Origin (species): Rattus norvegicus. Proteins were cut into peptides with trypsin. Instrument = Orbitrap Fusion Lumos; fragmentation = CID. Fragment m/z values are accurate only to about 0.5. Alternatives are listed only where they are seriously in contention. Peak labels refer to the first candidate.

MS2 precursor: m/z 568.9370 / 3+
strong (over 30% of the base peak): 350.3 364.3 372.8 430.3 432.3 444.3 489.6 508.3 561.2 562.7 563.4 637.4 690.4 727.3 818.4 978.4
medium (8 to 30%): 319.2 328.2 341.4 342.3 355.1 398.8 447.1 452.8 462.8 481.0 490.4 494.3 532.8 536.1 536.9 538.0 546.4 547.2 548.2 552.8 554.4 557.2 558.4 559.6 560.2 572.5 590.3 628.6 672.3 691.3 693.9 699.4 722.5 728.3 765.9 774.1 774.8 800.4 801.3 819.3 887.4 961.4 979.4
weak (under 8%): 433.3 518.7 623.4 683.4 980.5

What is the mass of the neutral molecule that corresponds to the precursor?
1703.789 Da, found by subtracting 1.00728 from the m/z and multiplying the difference by 3.

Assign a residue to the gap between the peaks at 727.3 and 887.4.
A residue mass of 160.0, that of cysteine (C) with carbamidomethylation, matches the observed gap of 160.1.

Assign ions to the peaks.
ion	m/z
y3	319.2
b4^2+	364.3
y9^3+	372.8
y4	432.3
y4 isotope	433.3
b5^2+	444.3
y8^2+	489.6
b6^2+	508.3
y5	561.2
b3	590.3
b8^2+	637.4
y6	690.4
y6 isotope	691.3
b9^2+	693.9
a4	699.4
b10^2+	722.5
b4	727.3
b4 isotope	728.3
b11^2+	765.9
y7	818.4
y7 isotope	819.3
b5	887.4
y8-NH3	961.4
y8	978.4
y8 isotope	979.4

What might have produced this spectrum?
[+229.1629]-VC[+57.0215]THC[+57.0215]QEEIGSR
Probability: 0.99

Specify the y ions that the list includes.
y3, y4, y5, y6, y7, y8 and y9.

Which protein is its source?
Paxillin (Pxn, Q66H76), residues 378 to 389.

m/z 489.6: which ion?
Peak m/z 489.6 -> y8^2+: the last 8 residues (CQEEIGSR), charge 2+.

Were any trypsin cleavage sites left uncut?
No.